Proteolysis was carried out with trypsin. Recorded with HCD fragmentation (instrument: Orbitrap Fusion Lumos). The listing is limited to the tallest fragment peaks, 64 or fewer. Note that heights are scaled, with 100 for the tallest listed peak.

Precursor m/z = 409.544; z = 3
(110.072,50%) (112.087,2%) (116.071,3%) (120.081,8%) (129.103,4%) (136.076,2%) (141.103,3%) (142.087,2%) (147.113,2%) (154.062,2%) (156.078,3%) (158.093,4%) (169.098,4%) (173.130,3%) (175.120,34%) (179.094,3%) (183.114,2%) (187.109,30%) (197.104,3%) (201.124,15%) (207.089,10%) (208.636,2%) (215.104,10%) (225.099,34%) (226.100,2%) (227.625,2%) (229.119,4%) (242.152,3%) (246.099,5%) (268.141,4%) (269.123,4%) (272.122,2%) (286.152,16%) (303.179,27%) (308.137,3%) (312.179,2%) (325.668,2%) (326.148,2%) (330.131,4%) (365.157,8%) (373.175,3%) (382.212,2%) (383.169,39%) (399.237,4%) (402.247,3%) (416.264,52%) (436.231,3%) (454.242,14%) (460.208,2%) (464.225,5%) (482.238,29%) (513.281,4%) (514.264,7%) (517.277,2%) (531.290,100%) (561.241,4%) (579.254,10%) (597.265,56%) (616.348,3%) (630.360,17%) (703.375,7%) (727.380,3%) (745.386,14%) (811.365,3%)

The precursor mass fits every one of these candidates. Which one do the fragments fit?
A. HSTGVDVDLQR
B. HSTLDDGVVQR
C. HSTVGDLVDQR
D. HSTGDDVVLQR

The answer is HSTGVDVDLQR, option A. Matches (b and y ions) = 13 for A, 5 for B, 9 for C and 8 for D.

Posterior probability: 0.99
Ion assignments: 531.290 -> y4, 597.265 -> b6, 416.264 -> y3, 110.072 -> imm(H), 383.169 -> b4, 225.099 -> b2, 175.120 -> y1, 187.109 -> VD-CO internal, 482.238 -> b5, 303.179 -> y2, 630.360 -> y5, 286.152 -> y2-NH3, 201.124 -> DL-CO internal, 745.386 -> y6, 454.242 -> a5, 207.089 -> b2-H2O, 579.254 -> b6-H2O, 215.104 -> VD internal, 365.157 -> b4-H2O, 514.264 -> y4-NH3, 464.225 -> b5-H2O, 513.281 -> y4-H2O, 330.131 -> DVD internal, 229.119 -> DL internal, 399.237 -> y3-NH3, 158.093 -> y1-NH3, 197.104 -> a2, 308.137 -> b3-H2O, 242.152 -> LQ internal, 811.365 -> b8, 373.175 -> TGVD internal, 727.380 -> y6-H2O, 208.636 -> y3++, 112.087 -> imm(R-NH3), 326.148 -> b3